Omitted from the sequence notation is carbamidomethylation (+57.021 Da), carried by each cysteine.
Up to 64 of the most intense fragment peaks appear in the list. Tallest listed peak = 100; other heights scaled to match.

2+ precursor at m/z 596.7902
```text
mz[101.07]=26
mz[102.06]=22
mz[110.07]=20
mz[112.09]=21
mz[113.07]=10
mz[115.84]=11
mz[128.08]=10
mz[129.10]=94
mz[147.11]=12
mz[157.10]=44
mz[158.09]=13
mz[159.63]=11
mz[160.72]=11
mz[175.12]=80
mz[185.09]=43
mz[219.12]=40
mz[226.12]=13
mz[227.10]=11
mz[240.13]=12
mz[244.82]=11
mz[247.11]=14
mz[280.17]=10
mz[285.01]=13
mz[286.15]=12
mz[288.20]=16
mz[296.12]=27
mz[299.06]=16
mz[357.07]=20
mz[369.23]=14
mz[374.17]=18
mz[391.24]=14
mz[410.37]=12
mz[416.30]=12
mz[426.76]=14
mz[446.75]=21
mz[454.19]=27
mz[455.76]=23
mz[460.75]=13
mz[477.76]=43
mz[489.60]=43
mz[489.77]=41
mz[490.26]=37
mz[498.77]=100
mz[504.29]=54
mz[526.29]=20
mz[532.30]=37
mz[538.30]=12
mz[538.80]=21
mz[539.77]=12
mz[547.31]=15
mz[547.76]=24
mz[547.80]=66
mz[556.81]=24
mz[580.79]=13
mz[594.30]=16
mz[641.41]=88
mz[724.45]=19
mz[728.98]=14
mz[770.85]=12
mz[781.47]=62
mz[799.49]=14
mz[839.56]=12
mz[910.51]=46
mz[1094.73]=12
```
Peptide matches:
1. SPEGT(ph)PQKIR	0.99
PTMs: phosphorylation on T5
Elemental formula: C47H82N15O19P
Precursor error: +0.8 ppm
Matched intensity: 42%
Organism: Homo sapiens
Observed mass: 1191.566 Da
Order not shown by the fragments: S1-P2, E3-T5, P6-Q7
Fragment ions:
101.07	immonium Q
102.06	immonium E
112.09	immonium R-NH3
157.10	a2
158.09	y1-NH3
175.12	y1
185.09	b2
288.20	y2
296.12	b3-H2O
391.24	y7-H3PO4 2+
416.30	y3
454.19	b5-H3PO4
455.76	y8-H3PO4 2+
504.29	y9-H3PO4 2+
547.80	prec-H3PO4 2+
641.41	y5
724.45	y6-H3PO4
781.47	y7-H3PO4
910.51	y8-H3PO4

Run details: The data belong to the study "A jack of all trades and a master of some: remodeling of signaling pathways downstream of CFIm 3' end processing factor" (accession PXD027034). Organism(s): Homo sapiens. Sample details: material: cultured cells (cell line). The experiment used Q Exactive HF as its mass spectrometer.